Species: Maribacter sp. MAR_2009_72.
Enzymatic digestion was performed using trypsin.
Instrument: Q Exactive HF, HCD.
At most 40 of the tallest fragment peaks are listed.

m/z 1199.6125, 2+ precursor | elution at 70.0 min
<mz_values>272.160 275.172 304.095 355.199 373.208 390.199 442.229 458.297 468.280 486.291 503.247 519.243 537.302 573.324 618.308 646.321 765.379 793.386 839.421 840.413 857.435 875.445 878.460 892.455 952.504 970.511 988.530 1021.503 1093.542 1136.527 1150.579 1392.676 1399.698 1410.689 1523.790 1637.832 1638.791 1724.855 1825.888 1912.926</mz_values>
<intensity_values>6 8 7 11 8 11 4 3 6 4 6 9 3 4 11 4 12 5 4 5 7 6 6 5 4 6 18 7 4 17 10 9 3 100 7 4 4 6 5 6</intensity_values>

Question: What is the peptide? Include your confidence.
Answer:
1. TGITLSTSNIPYGSQLFVEN[+0.9840]GAK, probability 0.99

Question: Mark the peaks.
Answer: y13 1410.689, b10 988.530, y7 765.379, y4 390.199, b4-H2O 355.199, y6 618.308, y11 1150.579, y5 519.243, y3 275.172, b4 373.208, b9-H2O 857.435, y14 1523.790, b3 272.160, b9 875.445, y18 1912.926, b5-H2O 468.280, y16 1724.855, b10-H2O 970.511, y8 878.460, y17 1825.888, b5 486.291, y10 1093.542, b6 573.324, internal PYGSQL 646.321, y15 1637.832, a5 458.297